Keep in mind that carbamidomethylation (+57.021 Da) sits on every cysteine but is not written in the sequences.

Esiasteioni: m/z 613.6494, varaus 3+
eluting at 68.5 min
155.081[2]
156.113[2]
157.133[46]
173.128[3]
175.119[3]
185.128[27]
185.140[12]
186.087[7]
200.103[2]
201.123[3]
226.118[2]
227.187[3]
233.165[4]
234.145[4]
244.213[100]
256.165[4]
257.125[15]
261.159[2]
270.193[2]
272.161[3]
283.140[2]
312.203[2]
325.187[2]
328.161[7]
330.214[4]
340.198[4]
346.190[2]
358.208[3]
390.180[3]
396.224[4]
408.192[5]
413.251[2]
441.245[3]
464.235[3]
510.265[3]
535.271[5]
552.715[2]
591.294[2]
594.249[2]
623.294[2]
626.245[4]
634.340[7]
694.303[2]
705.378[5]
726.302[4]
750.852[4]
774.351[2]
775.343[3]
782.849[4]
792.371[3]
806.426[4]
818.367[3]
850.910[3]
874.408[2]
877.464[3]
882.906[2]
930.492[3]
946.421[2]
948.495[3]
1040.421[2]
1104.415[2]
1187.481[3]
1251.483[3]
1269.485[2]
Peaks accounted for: y2 +SK 234.145, y4 +TE 464.235, y5 +A 535.271, y6 +V 634.340, y7 +A 705.378, y8 +T 806.426, y9 +A 877.464, y10 +A 948.495, b2 +IF 261.159, b7 792.371, y10-H2O 930.492, b7-NH3 775.343, b8-NH3 874.408, a2 233.165
Possible identities:
  IFNNMTAVAATAVATESK, high, 90%
Modifications: none; Chemical formula: C79H131N21O27S; Calculated monoisotopic mass: 1837.9244 Da; Matched intensity: 13%; Cleavages seen: 10 of 17; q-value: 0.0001; Protein's organism: Entamoeba histolytica; Stretches of unproven order: I1-F2, N3-A7, T15-E16, S17-K18

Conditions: The origin of the sample is Entamoeba histolytica HM-1:IMSS. Sample conditions: strain: HM-1:IMSS; material: trophozoites; genotype: empty vector (pEhEx-HA mock); treatment: DSP crosslinking; medium: BIS medium; extract: anti-HA co-immunoprecipitation eluate. Peptides were generated by digestion with trypsin. MS used: Orbitrap Fusion Lumos.